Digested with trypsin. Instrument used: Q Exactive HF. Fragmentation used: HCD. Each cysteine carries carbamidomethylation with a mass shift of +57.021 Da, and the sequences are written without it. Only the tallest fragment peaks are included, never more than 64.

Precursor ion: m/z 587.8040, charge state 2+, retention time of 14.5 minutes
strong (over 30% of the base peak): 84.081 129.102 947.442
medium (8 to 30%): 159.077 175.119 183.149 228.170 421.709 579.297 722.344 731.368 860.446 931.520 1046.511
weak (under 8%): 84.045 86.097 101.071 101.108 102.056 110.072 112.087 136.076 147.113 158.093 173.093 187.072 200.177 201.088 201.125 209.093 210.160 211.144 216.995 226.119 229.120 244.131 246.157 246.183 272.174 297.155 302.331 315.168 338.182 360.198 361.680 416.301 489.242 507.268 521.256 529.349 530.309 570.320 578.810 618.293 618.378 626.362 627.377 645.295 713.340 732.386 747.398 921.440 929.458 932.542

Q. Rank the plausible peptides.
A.
- KVSELEEANR (very high)

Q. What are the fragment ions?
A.
947.442: y8
84.081: imm K-NH3
175.119: y1
1046.511: y9
731.368: y6
579.297: precursor-NH3^2
228.170: b2
102.056: imm E
86.097: imm L/I
489.242: y4
101.108: a1
84.045: imm E-H2O
360.198: y3
210.160: b2-H2O
211.144: b2-NH3
200.177: a2
112.087: imm R-NH3
158.093: y1-NH3

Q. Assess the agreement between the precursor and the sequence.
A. Taking 587.8068 as the calculated m/z, the error equals -4.7 ppm.

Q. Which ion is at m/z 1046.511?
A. m/z 1046.511 corresponds to y9, i.e. the last 9 residues (VSELEEANR), charge 1+.